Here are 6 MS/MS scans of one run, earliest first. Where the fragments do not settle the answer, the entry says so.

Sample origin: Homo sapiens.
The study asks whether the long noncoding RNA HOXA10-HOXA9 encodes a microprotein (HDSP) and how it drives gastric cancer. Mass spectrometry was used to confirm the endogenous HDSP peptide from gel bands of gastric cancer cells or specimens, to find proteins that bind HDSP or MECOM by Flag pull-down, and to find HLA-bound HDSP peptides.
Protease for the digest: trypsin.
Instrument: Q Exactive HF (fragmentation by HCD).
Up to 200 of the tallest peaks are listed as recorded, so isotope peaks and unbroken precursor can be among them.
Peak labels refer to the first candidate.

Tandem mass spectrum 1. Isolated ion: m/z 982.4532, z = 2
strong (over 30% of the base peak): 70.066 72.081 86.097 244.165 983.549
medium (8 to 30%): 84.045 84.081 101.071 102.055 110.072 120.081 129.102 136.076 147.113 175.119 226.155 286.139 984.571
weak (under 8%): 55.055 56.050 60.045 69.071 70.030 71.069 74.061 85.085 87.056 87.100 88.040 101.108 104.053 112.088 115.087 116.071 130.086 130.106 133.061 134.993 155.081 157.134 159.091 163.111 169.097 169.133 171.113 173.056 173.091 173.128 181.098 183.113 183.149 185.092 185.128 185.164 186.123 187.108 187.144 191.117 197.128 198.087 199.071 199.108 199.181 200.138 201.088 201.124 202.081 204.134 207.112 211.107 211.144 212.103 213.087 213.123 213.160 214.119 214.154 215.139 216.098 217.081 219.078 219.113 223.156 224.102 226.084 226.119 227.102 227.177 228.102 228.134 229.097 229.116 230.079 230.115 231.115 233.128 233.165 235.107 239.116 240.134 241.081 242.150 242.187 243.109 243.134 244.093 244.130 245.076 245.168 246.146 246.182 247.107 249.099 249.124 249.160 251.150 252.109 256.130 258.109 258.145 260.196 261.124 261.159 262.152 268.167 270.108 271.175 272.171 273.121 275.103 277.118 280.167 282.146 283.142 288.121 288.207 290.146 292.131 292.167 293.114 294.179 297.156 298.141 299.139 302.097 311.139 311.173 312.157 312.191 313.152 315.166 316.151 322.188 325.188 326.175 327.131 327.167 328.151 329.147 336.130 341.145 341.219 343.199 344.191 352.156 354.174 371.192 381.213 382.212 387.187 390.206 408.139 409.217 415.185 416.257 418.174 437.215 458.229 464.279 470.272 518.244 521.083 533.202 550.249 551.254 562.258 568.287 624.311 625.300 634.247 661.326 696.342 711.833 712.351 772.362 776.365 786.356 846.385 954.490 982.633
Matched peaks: 70.066 = P immonium, 71.069 = P immonium 13C, 74.061 = T immonium, 84.045 = E-H2O immonium, 84.081 = K-NH3 immonium, 85.085 = K-NH3 immonium 13C, 86.097 = L/I immonium, 87.100 = L/I immonium 13C, 88.040 = D immonium, 101.108 = K immonium, 102.055 = E immonium, 120.081 = F immonium, 129.102 = y1-H2O, 130.086 = y1-NH3, 130.106 = y1-H2O 13C, 136.076 = Y immonium, 147.113 = y1, 171.113 = b2, 226.155 = y2-H2O, 244.165 = y2, 245.168 = y2 13C, 258.145 = a3, 286.139 = b3, 302.097 = int. GDE, 387.187 = a4, 408.139 = int. DEY, 415.185 = b4, 418.174 = int. DC[Propionamide]K, 533.202 = int. DC[Propionamide]KD, 776.365 = y6
ID: IGDEYFTFITDC[Propionamide]KDPK with an M+1 precursor, outside chance

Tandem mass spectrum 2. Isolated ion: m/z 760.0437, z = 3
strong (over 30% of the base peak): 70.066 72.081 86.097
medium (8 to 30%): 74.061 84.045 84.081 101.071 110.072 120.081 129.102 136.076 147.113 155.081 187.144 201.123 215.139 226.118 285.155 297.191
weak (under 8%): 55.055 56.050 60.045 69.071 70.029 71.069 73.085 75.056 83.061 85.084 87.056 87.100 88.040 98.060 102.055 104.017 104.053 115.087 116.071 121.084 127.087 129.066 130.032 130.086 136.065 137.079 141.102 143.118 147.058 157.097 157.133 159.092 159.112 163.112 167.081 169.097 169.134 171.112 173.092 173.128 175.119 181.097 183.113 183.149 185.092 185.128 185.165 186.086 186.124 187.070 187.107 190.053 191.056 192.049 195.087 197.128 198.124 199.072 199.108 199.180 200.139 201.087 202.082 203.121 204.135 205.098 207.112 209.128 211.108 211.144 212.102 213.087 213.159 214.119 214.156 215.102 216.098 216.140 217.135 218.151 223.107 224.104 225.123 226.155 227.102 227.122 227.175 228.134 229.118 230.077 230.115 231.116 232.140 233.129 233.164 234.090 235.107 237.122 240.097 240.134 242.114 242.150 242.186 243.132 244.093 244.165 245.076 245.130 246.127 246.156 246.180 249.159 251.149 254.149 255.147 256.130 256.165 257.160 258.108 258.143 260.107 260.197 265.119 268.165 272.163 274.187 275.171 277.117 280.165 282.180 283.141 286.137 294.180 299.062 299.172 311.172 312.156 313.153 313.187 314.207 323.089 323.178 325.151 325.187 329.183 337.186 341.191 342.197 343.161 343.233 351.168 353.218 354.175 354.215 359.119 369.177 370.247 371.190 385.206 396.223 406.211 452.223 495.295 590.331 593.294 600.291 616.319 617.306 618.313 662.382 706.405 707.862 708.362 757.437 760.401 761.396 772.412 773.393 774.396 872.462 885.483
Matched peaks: nothing assigned
ID: no reliable match

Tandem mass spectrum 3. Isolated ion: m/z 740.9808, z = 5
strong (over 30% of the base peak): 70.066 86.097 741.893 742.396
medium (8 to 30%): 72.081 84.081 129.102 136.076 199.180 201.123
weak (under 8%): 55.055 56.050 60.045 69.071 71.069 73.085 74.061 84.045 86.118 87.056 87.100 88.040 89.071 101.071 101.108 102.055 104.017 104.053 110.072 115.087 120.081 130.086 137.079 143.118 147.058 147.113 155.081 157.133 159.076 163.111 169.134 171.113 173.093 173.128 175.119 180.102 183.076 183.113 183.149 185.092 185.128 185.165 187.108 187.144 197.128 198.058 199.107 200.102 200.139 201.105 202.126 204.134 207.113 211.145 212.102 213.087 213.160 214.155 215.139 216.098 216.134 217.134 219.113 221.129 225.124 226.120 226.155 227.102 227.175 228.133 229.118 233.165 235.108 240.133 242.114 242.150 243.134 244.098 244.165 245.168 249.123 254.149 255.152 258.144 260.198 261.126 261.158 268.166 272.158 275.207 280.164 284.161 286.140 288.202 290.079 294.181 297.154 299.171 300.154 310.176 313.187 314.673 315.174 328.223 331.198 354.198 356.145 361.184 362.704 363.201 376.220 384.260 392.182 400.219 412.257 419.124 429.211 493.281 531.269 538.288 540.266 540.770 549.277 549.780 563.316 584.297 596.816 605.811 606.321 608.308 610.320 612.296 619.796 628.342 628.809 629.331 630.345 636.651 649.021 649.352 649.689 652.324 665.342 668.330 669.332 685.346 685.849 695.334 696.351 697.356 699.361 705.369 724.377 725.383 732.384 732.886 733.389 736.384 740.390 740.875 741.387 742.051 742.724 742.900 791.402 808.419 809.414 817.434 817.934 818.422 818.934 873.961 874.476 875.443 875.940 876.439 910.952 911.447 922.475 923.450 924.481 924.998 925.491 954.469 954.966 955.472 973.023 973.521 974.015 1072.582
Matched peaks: 60.045 = S immonium, 70.066 = P immonium, 71.069 = P immonium 13C, 72.081 = V immonium, 73.085 = V immonium 13C, 74.061 = y1 2+, 84.045 = E-H2O immonium, 84.081 = K-NH3 immonium, 86.097 = L/I immonium, 87.056 = N immonium, 87.100 = L/I immonium 13C, 88.040 = D immonium, 101.071 = a1, 101.108 = K immonium, 102.055 = E immonium, 104.053 = M immonium, 129.102 = y1-H2O, 130.086 = y1-NH3, 143.118 = int. VA-CO, 147.113 = y1, 155.081 = int. AT-H2O, 157.133 = int. IA-CO, 159.076 = int. SA, 169.134 = int. PV-CO, 171.113 = int. VA, 173.093 = int. AT, 173.128 = int. VT-CO, 183.113 = int. VT-H2O, 185.128 = int. IA, 187.144 = int. TI-CO, 197.128 = int. PV, 199.107 = int. TP, 199.180 = int. II-CO, 200.102 = int. AQ, 200.139 = int. QV-CO, 201.105 = int. AQ 13C, 201.123 = int. VT, 202.126 = int. VT 13C, 215.139 = int. TI, 216.098 = b2, 216.134 = int. SK, 221.129 = b4 2+, 225.124 = int. EI-H2O, 226.155 = int. KP, 227.102 = int. PE, 227.175 = int. II, 228.133 = int. QV, 240.133 = int. KE-H2O, 243.134 = int. EI, 254.149 = int. VAT-H2O, 255.152 = int. VAT-H2O 13C, 258.144 = int. KE, 272.158 = int. VAT, 275.207 = y2, 299.171 = int. AQV, 300.154 = int. TTP, 313.187 = int. SKP, 356.145 = int. PEE, 362.704 = b7-H2O 2+, 363.201 = b7-NH3 2+, 400.219 = int. QVAT, 412.257 = int. SKPV, 493.281 = y4, 540.266 = b10-H2O 2+, 540.770 = b10-H2O 2+ 13C, 549.277 = b10 2+, 549.780 = b10 2+ 13C, 596.816 = b11-H2O 2+, 605.811 = b11 2+, 608.308 = y5, 636.651 = y18 3+, 695.334 = y6, 696.351 = b13-H2O 2+, 705.369 = b13 2+, 791.402 = y7-NH3, 808.419 = y7, 817.934 = y15 2+, 875.443 = y16 2+, 875.940 = y16 2+ 13C, 876.439 = y16 2+ 13C2, 910.952 = y17 2+, 911.447 = y17 2+ 13C, 922.475 = y18-CH4SO 2+, 954.469 = y18 2+, 954.966 = y18 2+ 13C, 955.472 = y18 2+ 13C2
ID: QSKPVTTPEEIAQVATISAN[Deamidated]GDKEIGNIISDAM[Oxidation]KK, favoured or QSKPVTTPEEIAQVATISANGDKEIGN[Deamidated]IISDAM[Oxidation]KK, outside chance

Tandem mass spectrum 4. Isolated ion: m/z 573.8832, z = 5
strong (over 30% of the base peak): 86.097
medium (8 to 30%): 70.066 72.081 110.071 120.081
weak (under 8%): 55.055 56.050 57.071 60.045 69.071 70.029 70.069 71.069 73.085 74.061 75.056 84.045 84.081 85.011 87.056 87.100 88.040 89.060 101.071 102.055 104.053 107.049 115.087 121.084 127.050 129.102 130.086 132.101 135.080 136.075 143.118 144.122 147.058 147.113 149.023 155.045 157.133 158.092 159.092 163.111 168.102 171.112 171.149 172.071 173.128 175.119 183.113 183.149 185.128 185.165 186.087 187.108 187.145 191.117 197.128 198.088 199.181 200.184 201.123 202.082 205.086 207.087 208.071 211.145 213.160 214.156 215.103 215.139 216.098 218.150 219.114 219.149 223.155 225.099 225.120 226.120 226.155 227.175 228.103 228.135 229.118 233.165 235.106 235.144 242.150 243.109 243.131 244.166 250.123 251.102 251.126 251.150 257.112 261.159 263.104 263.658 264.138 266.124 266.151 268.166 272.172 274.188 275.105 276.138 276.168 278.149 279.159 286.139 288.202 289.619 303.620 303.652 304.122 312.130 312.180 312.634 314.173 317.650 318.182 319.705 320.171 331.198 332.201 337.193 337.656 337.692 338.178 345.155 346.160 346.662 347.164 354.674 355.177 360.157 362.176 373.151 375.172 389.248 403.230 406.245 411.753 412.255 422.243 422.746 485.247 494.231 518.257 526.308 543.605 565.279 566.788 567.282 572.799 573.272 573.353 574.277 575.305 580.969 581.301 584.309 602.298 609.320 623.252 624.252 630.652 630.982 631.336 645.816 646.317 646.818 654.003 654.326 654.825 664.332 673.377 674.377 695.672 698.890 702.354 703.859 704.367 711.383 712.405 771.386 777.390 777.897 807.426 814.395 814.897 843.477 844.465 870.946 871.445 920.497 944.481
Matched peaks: 60.045 = S immonium, 74.061 = T immonium, 84.045 = Q-NH3 immonium, 86.097 = L/I immonium, 87.056 = N immonium, 87.100 = L/I immonium 13C, 88.040 = D immonium, 101.071 = a2, 110.071 = H immonium, 120.081 = F immonium, 121.084 = F immonium 13C, 143.118 = int. GL-CO, 144.122 = int. GL-CO 13C, 158.092 = y1-NH3, 171.112 = int. GL, 172.071 = int. GN, 173.128 = int. LS-CO, 175.119 = y1, 183.113 = int. LS-H2O, 186.087 = int. GQ, 187.145 = int. LT-CO, 191.117 = int. AF-CO, 197.128 = int. LT-H2O, 201.123 = int. LS, 207.087 = int. SH-H2O, 215.139 = int. LT, 219.114 = int. AF, 223.155 = int. HI-CO, 225.099 = int. SH, 228.135 = int. GLG, 233.165 = int. FL-CO, 243.109 = int. GQG, 251.150 = int. HI, 261.159 = int. FL, 263.658 = y4 2+, 266.124 = b3, 275.105 = b6-NH3 2+, 276.168 = y2, 286.139 = int. DGI, 303.620 = b7-NH3 2+, 304.122 = b7-NH3 2+ 13C, 312.130 = b7 2+, 318.182 = int. GIF, 320.171 = y8 3+, 337.193 = y5 2+, 337.692 = y5 2+ 13C, 360.157 = b8-NH3 2+, 389.248 = y3, 422.243 = y7 2+, 422.746 = y7 2+ 13C, 485.247 = int. FLSH, 526.308 = y4, 566.788 = y9 2+, 580.969 = y15 3+, 602.298 = y10 2+, 623.252 = b7, 624.252 = b7 13C, 645.816 = y11 2+, 646.317 = y11 2+ 13C, 646.818 = y11 2+ 13C2, 673.377 = y5, 674.377 = y5 13C, 702.354 = y12 2+, 814.395 = y14 2+, 814.897 = y14 2+ 13C, 843.477 = y7, 870.946 = y15 2+, 871.445 = y15 2+ 13C, 944.481 = y16 2+
ID: GAHN[Deamidated]GQGLGNAFLSHISAC[Propionamide]DGIFHLTR, favoured or GAHNGQ[Deamidated]GLGNAFLSHISAC[Propionamide]DGIFHLTR, outside chance

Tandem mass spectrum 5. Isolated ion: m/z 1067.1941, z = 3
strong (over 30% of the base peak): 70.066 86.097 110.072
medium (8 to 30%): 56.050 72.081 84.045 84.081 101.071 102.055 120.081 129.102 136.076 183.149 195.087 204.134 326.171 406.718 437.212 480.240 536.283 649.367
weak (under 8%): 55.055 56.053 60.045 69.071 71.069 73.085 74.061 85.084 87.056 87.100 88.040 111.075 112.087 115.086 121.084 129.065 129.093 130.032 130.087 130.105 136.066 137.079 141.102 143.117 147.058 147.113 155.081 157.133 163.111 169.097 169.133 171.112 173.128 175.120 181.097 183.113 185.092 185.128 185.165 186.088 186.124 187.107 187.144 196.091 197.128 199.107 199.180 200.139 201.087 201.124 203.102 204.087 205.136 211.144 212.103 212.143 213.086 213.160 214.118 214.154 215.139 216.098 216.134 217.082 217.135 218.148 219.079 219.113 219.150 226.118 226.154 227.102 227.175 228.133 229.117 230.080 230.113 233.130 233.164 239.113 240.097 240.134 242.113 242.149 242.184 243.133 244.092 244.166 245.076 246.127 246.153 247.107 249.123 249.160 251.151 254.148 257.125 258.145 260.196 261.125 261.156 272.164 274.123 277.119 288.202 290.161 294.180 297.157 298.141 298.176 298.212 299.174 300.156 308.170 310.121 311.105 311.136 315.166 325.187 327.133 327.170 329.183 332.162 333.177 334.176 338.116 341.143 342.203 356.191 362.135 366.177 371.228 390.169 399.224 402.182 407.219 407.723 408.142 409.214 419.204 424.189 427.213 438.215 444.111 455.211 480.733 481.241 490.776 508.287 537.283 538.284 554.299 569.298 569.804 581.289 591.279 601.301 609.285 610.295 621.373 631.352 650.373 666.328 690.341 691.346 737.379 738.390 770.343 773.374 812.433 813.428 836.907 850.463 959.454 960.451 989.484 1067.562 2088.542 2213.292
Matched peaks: 70.066 = P immonium, 71.069 = P immonium 13C, 72.081 = V immonium, 73.085 = V immonium 13C, 74.061 = y1 2+, 84.045 = E-H2O immonium, 84.081 = K-NH3 immonium, 85.084 = K-NH3 immonium 13C, 86.097 = L/I immonium, 87.100 = L/I immonium 13C, 88.040 = D immonium, 101.071 = Q immonium, 102.055 = E immonium, 110.072 = H immonium, 111.075 = H immonium 13C, 120.081 = F immonium, 121.084 = F immonium 13C, 129.102 = y1-H2O, 130.087 = y1-NH3, 130.105 = y1-H2O 13C, 136.076 = Y immonium, 137.079 = Y immonium 13C, 143.117 = int. GL-CO, 147.113 = y1, 171.112 = int. GL, 183.149 = int. PI-CO, 185.165 = int. VI-CO, 186.124 = y2-H2O, 187.107 = y2-NH3, 195.087 = b2, 196.091 = b2 13C, 199.107 = int. EP-CO, 200.139 = int. VQ-CO, 201.124 = int. EV-CO, 204.134 = y2, 205.136 = y2 13C, 211.144 = int. PI, 213.160 = int. VI, 214.154 = int. QL-CO, 215.139 = int. LE-CO, 217.082 = int. DE-CO, 219.113 = b4 2+, 227.102 = int. EP, 228.133 = int. VQ, 229.117 = int. EV, 233.130 = int. M[Oxidation]I-CO, 240.134 = int. KE-H2O, 242.149 = int. QL, 242.184 = int. LK, 243.133 = int. LE, 245.076 = int. DE, 246.127 = int. C[Propionamide]V-CO, 249.123 = int. EF-CO, 257.125 = int. QQ, 258.145 = int. KE, 261.125 = int. M[Oxidation]I, 274.123 = int. C[Propionamide]V, 277.119 = int. EF, 290.161 = b3-H2O, 300.156 = int. GLE, 308.170 = b3, 310.121 = int. YC[Propionamide]-CO, 311.105 = int. YM[Oxidation], 315.166 = y3-H2O, 325.187 = b6 2+, 326.171 = int. PID, 333.177 = y3, 338.116 = int. YC[Propionamide], 342.203 = int. LEV, 356.191 = int. VQQ, 371.228 = int. LKE, 390.169 = int. M[Oxidation]IE, 399.224 = int. GLEV, 402.182 = int. C[Propionamide]VQ, 406.718 = b7 2+, 407.219 = b7 2+ 13C, 407.723 = b7 2+ 13C2, 408.142 = int. DEY, 419.204 = b4-H2O, 424.189 = int. IYM[Oxidation], 437.212 = b4, 438.215 = b4 13C, 455.211 = int. EPID, 480.240 = y4, 481.241 = y4 13C, 508.287 = a5, 536.283 = b5, 537.283 = b5 13C, 538.284 = b5 13C2, 591.279 = y5-H2O, 601.301 = b10 2+, 609.285 = y5, 621.373 = a6, 631.352 = b6-H2O, 649.367 = b6, 650.373 = b6 13C, 690.341 = y11 2+, 737.379 = y6, 812.433 = b7, 850.463 = y7, 959.454 = b8, 960.451 = b8 13C
ID: HGLEVIYM[Oxidation]IEPIDEYC[Propionamide]VQQLKEFEGK with an M+2 precursor, probable

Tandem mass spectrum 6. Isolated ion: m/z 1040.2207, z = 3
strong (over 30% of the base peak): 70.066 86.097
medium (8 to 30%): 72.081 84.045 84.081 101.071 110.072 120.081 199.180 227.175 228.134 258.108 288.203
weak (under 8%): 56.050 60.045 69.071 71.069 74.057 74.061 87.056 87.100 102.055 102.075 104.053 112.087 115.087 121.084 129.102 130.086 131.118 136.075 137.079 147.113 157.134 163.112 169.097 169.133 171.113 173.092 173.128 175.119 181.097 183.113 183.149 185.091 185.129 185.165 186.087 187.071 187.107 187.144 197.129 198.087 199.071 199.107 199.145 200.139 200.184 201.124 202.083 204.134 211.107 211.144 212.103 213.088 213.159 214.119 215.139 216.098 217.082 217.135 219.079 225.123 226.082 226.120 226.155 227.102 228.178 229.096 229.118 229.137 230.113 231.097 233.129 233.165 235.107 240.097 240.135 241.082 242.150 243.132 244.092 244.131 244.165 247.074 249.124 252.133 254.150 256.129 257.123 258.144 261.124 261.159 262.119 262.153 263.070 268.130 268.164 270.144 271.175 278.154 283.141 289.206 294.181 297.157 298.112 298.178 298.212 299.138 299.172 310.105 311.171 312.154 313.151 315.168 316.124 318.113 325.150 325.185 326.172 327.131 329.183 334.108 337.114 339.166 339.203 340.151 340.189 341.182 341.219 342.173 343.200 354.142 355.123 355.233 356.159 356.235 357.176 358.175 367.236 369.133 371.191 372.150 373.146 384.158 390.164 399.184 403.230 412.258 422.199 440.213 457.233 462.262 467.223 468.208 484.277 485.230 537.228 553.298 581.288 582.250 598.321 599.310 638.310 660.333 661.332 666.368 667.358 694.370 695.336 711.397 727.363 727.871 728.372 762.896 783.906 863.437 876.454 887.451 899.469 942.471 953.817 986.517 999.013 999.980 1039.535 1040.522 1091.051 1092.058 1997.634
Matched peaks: 60.045 = S immonium, 72.081 = V immonium, 84.045 = E-H2O immonium, 86.097 = L/I immonium, 87.056 = N immonium, 87.100 = L/I immonium 13C, 101.071 = Q immonium, 102.055 = E immonium, 102.075 = Q immonium 13C, 110.072 = H immonium, 112.087 = R-NH3 immonium, 175.119 = y1, 199.180 = a2, 200.184 = a2 13C, 212.103 = int. ASA-H2O, 227.175 = b2, 228.178 = b2 13C, 230.113 = int. ASA, 240.097 = int. GAE-H2O, 242.150 = int. AIG, 258.108 = int. GAE, 271.175 = y2-NH3, 288.203 = y2, 289.206 = y2 13C, 297.157 = int. LNS-H2O, 298.212 = int. LAL, 299.172 = int. NLA, 315.168 = int. LNS, 329.183 = int. SAIG, 339.166 = int. ENL-H2O, 341.219 = int. LNL, 343.200 = int. ASAI, 354.142 = int. QEN-H2O, 355.233 = b3, 356.235 = b3 13C, 357.176 = int. ENL, 369.133 = int. GC[Propionamide]H, 371.191 = int. IQE, 372.150 = int. QEN, 403.230 = y3, 412.258 = int. LNLA, 484.277 = b4, 581.288 = b5-NH3, 598.321 = b5, 660.333 = y6, 661.332 = y6 13C, 694.370 = b6-NH3, 711.397 = b6, 727.363 = y13 2+, 727.871 = y13 2+ 13C, 728.372 = y13 2+ 13C2, 783.906 = y14 2+, 887.451 = y8, 986.517 = y9, 1091.051 = y21 2+
ID: IIQENLNLALNSASAIGC[Propionamide]HVVNIGAEDLR, favoured